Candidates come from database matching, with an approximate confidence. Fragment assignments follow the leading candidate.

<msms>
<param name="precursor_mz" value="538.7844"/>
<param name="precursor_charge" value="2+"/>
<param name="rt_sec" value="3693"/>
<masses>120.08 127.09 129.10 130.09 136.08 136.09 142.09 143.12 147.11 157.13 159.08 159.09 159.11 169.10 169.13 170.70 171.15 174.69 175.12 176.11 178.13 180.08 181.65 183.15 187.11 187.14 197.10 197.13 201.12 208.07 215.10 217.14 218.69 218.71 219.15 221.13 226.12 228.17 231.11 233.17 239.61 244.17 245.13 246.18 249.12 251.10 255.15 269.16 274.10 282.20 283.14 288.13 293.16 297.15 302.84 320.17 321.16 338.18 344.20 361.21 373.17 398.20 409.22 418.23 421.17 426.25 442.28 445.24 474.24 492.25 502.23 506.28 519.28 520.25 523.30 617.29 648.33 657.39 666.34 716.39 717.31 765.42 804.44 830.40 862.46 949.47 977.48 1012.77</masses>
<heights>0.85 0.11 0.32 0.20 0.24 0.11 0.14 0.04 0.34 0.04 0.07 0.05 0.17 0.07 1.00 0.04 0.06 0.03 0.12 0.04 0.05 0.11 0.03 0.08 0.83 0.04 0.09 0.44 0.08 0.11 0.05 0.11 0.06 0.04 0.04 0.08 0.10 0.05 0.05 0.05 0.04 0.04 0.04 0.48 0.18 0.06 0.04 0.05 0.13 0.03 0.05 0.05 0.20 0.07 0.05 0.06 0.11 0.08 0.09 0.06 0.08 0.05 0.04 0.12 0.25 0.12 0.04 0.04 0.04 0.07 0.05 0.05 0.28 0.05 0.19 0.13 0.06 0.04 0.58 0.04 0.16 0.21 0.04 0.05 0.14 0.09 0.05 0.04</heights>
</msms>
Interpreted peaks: y1 +K = 147.11, y2 +V = 246.18, y3 +D = 361.21, y4 +G = 418.23, y5 +T = 519.28, y6 +F = 666.34, y7 +V = 765.42, y8 +P = 862.46, b2 +DV = 215.10, y1-H2O = 129.10, y1-NH3 = 130.09, y2-H2O = 228.17, y6-H2O = 648.33, a2 = 187.11, internal TGD = 274.10, internal PVF = 344.20, internal TGDV = 373.17, internal FTGD = 421.17, internal PVFT = 445.24, internal PVFTGD = 617.29, immonium F = 120.08
Suggested sequence: DVPVFTGDVK
Conf.: very strong, 99%
Modifications: none
Elemental formula: C49H77N11O16
Calculated monoisotopic mass: 1075.5550 Da
Bonds covered: 8 of 9
Source protein: Conjugal transfer protein (PMIP19, B1VJ58)
Organism: Proteus mirabilis
Residues whose order the peaks leave open: D1-V2

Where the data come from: The study's record names Candida albicans and Proteus mirabilis HI4320. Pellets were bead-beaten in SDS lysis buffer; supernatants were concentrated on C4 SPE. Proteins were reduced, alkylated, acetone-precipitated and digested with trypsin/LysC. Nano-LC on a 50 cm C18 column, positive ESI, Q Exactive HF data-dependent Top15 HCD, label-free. Proteins were proteolysed with trypsin. Acquired on Q Exactive HF.